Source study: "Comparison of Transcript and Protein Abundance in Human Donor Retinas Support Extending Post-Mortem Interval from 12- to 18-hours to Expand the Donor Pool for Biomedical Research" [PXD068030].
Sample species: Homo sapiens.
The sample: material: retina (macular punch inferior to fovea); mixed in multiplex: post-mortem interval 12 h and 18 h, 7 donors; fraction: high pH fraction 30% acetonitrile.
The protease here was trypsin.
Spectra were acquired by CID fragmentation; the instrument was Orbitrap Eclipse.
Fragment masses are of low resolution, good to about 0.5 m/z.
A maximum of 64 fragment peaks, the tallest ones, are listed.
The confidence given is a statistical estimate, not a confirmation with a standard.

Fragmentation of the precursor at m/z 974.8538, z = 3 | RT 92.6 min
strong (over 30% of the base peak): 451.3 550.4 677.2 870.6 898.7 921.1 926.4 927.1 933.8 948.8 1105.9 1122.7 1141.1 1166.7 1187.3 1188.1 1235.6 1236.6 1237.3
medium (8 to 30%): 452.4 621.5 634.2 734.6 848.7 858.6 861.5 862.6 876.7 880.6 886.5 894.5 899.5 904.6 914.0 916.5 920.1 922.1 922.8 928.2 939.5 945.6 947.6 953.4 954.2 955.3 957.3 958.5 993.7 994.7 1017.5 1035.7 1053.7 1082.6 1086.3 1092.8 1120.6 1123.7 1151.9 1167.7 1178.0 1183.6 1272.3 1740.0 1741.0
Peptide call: (+304.21)-VYSLLLEDC(+57.02)QDVTSTC(+57.02)LAVK(+304.21) [99%]
PTMs: a TMTpro tag on the N-terminus, carbamidomethylation on C9, carbamidomethylation on C16 and a TMTpro tag on K20 | Formula: C115[13C]14H214N26[15N]4O41S2 | Calculated monoisotopic mass: 2921.5375 Da | Matched intensity: 34% | Source protein: Constitutive coactivator of peroxisome proliferator-activated receptor gamma (FAM120B, Q96EK7) | Residues: 629-648 | Neutral mass: 2921.540 Da | Stretches of unproven order: V1-L5, D8-V12, S14-T15
What each peak is: 451.3 y1, 452.4 y1 iso1, 550.4 y2, 621.5 y3, 734.6 y4, 861.5 b12-H2O^2+, 870.6 b12^2+, 880.6 b5, 894.5 y5, 921.1 b13^2+, 993.7 b6, 1082.6 y7, 1122.7 b7, 1123.7 b7 iso1, 1151.9 b17^2+, 1178.0 b18-H2O^2+, 1183.6 y8, 1187.3 b18^2+, 1740.0 b12, 1741.0 b12 iso1